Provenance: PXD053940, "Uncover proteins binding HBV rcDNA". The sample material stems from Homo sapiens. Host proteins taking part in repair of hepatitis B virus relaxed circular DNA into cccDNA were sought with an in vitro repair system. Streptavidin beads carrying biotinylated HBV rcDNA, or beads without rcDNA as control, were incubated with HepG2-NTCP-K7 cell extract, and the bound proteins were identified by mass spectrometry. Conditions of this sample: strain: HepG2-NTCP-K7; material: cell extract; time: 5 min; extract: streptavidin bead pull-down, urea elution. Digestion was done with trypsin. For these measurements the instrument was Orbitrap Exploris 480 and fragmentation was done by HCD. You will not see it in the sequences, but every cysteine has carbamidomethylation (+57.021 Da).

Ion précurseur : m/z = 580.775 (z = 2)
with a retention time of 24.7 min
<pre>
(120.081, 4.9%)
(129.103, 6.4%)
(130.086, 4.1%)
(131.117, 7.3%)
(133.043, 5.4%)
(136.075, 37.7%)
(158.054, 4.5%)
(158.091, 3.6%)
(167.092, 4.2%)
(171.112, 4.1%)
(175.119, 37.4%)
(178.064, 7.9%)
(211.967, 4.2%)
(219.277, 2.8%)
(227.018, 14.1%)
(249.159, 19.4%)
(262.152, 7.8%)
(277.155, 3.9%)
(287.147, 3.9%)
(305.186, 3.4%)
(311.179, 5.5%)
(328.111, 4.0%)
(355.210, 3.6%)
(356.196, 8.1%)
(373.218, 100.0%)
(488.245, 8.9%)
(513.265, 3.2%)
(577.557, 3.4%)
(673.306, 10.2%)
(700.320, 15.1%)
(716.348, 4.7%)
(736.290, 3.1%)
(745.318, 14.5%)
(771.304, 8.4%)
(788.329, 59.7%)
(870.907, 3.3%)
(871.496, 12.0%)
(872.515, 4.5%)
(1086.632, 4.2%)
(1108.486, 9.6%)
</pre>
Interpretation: [Carbamyl]-NFRPDDPTR
Est. probability: 80%
Precursor neutral mass: 1159.535 Da
Labelled peaks: 120.081 = immonium F; 158.054 = b1; 158.091 = y1-NH3; 175.119 = y1; 328.111 = internal PDD; 355.210 = y3-H2O; 356.196 = y3-NH3; 373.218 = y3; 488.245 = y4; 673.306 = b5; 700.320 = y6; 771.304 = b6-NH3; 788.329 = b6